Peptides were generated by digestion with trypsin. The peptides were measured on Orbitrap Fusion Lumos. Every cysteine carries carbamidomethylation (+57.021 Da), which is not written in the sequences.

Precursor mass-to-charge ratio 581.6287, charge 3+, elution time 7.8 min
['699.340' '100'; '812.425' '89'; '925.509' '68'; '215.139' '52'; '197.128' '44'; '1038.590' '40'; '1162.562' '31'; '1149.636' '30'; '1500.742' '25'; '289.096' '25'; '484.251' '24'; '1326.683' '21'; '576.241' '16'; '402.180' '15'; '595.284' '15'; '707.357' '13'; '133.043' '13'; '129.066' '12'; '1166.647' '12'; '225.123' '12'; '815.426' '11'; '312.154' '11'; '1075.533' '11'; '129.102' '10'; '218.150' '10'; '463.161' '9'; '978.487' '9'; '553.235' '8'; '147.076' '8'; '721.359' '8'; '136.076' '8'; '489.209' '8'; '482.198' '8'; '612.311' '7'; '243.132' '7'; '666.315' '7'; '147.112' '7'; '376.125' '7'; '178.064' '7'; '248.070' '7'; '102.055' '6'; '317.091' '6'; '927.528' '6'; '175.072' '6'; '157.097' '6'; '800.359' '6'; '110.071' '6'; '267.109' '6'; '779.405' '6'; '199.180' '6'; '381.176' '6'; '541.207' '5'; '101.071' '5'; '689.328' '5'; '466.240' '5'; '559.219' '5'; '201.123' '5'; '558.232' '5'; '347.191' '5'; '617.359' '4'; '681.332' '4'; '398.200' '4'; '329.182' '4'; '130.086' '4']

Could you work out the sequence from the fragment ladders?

From precursor m/z 581.6287 and charge 3+, the neutral mass comes to 1741.864 Da.

From the C-terminus, the y series, with water plus one proton (19.018) as its origin:
y1 147.112: +128.094 = K
y2 218.150: +71.038 = A
y3 347.191: +129.041 = E
y4 484.251: +137.060 = H
y5 612.311: +128.060 = Q
y6 699.340: +87.029 = S
y7 812.425: +113.085 = L/I
y8 925.509: +113.084 = L/I
y9 1038.590: +113.081 = L/I
y10 1166.647: +128.057 = Q
y11 1326.683: +160.036 = C(+57.02)
y13 1500.742: +174.059 = perhaps S + S
From the end of the y ladder to the whole peptide (MH+): 242.13 = a gap that may be E + L/I, or K + N (this step gives no order)

Together the steps give [242.13][174.059]CQLLLSQHEAK, with each open stretch written as its mass. L = Leu or Ile.

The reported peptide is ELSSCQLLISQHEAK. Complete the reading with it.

242.13 = EL (calculated 242.127)
174.059 = SS (calculated 174.064)
Whole peptide: calculated 1741.867 Da, measured 1741.864.

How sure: 99%
Ions assigned: 101.071 Q immonium, 102.055 a1, 110.071 H immonium, 129.102 y1-H2O, 130.086 y1-NH3, 133.043 C(cam) immonium, 147.076 int SS-CO, 147.112 y1, 175.072 int SS, 201.123 y2-NH3, 215.139 a2, 218.150 y2, 225.123 b2-H2O, 243.132 b2, 248.070 int SC, 267.109 int HE, 289.096 int CQ, 312.154 b3-H2O, 329.182 y3-H2O, 347.191 y3, 376.125 int SCQ, 398.200 y7-NH3++, 402.180 int CQL, 463.161 int SSCQ, 466.240 y4-H2O, 482.198 int SQHE, 484.251 y4, 489.209 int SCQL, 559.219 b5-H2O, 595.284 y5-NH3, 612.311 y5, 681.332 y6-H2O, 699.340 y6, 707.357 y12++, 800.359 b7-H2O, 812.425 y7, 925.509 y8, 1038.590 y9, 1166.647 y10, 1326.683 y11, 1500.742 y13